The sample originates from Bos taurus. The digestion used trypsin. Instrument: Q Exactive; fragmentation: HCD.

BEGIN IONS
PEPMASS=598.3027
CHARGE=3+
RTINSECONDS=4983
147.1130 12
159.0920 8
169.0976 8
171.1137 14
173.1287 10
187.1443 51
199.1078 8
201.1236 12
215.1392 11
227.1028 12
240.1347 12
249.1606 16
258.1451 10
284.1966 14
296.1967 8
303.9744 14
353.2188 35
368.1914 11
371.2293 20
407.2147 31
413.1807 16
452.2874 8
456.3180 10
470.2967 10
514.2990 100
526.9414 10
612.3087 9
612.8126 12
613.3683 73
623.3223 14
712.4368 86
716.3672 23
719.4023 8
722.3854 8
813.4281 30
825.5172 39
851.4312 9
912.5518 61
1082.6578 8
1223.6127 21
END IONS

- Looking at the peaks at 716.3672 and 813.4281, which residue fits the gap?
  That is a gap of 97.0609, so it matches proline (P) (residue mass 97.0528).

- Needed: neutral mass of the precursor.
  1791.886 Da, from (m/z − 1.00728) × 3.

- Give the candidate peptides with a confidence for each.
  - PWEPLVEEPPASQWK: almost certain

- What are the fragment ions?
  y1 (147.1130) | immonium W (159.0920) | y7 2+ (407.2147) | b3 (413.1807) | b5 (623.3223) | y6 (716.3672) | b6 (722.3854) | y7 (813.4281) | b7 (851.4312)

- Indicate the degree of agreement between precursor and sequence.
  Calculation gives m/z 598.3017, hence an error of +1.7 ppm.

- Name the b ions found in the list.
  b3, b5, b6 and b7.